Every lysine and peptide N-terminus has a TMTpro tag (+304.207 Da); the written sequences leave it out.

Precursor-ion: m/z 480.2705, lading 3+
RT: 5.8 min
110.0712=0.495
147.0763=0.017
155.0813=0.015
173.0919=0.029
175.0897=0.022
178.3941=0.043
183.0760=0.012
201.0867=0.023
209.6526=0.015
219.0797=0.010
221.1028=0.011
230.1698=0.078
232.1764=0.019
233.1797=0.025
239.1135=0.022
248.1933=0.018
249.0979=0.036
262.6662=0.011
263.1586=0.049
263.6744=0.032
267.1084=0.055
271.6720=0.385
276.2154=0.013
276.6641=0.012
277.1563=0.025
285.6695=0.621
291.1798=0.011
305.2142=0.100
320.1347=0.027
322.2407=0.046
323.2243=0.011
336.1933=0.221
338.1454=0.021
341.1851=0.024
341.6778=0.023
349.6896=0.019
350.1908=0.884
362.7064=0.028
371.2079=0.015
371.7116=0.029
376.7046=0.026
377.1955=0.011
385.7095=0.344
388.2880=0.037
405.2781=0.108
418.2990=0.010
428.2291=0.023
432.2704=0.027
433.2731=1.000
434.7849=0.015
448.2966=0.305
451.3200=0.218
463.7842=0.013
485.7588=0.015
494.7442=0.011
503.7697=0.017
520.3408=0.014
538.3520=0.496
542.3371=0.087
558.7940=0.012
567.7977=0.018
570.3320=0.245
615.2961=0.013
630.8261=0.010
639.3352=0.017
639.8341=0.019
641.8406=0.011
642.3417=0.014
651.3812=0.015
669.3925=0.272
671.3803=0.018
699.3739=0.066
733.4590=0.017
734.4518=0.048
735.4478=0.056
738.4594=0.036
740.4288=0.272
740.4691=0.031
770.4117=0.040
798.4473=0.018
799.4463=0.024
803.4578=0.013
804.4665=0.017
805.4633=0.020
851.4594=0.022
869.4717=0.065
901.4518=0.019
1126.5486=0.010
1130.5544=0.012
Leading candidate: QHEAMSK
Certainty: 99%
Also possible: n/a
PTMs: only the fixed ones; Elemental formula: C49[13C]14H105N13[15N]4O18S; Cleavages seen: 6 of 6; Protein match: Prefoldin subunit 5 (GIM5, Q04493); Residues whose order the peaks leave open: none
Assigned peaks: imm H at 110.0712, int EA-CO at 173.0919, int EA-H2O at 183.0760, int EA at 201.0867, int MS at 219.0797, int HE-CO at 239.1135, int HE-H2O at 249.0979, int HE at 267.1084, b2-H2O++ at 276.6641, b2-NH3++ at 277.1563, b2++ at 285.6695, cleaved tag at 305.2142, int HEA-H2O at 320.1347, int HEA at 338.1454, b3-H2O++ at 341.1851, b3-NH3++ at 341.6778, b3++ at 350.1908, b4-H2O++ at 376.7046, b4-NH3++ at 377.1955, b4++ at 385.7095, a1 at 405.2781, b1 at 433.2731, y1 at 451.3200, b6++ at 494.7442, y6++ at 503.7697, y2-H2O at 520.3408, y2 at 538.3520, a2 at 542.3371, b2 at 570.3320, y3-H2O at 651.3812, y3 at 669.3925, a3 at 671.3803, b3 at 699.3739, y4 at 740.4288, b4 at 770.4117, y5-H2O at 851.4594, y5 at 869.4717, b5 at 901.4518

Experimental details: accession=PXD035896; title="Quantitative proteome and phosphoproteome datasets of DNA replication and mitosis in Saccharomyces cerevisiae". The sample is from Saccharomyces cerevisiae. Sample conditions: strain: W303; material: cells; genotype: wild type; medium: YEPD (yeast extract, peptone, glucose); method: TMT isobaric labelling. The digest was prepared with trypsin. The peptide ions were fragmented by HCD.